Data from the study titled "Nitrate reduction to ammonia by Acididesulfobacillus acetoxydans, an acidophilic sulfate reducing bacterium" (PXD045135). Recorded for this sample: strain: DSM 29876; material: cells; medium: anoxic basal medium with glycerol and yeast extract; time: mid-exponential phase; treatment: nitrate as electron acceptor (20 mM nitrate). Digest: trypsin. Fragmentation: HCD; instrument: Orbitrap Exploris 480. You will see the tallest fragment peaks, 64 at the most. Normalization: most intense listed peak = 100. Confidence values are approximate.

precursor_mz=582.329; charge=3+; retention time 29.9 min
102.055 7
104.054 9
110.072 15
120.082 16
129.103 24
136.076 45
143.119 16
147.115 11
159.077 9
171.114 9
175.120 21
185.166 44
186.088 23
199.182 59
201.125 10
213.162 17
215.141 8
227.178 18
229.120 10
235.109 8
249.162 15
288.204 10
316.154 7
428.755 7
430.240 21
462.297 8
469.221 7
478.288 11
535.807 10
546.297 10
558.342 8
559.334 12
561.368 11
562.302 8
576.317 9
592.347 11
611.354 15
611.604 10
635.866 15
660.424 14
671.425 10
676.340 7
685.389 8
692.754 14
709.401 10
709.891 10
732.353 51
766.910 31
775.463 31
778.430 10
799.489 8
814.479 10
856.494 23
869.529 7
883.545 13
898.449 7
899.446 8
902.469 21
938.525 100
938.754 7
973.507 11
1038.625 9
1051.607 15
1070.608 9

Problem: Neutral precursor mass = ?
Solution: 1743.965 Da, from (m/z − 1.00728) × 3.

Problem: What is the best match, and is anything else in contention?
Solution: VLDFSLDVGQIKPSAR [confident]

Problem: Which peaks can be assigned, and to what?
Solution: immonium F 120.082 | y(1) 175.120 | a(2) 185.166 | b(2) 213.162 | internal SLD 316.154 | y(8)^2 428.755 | y(4) 430.240 | y(9)^2 478.288 | y(10)^2 535.807 | y(5) 558.342 | b(5) 562.302 | p-18^3 576.317 | y(11)^2 592.347 | y(12)^2 635.866 | y(6) 671.425 | y(13)^2 709.401 | y(14)^2 766.910 | y(7) 799.489 | y(8) 856.494 | y(10) 1070.608
Probably co-isolated: GQVEQDLAGLGEEELR, charge 3, m/z 581.63; its peaks: b(2) 186.088 | y(2) 288.204 | y(4) 546.297 | y(6) 732.353 | y(8) 902.469 | y(9) 973.507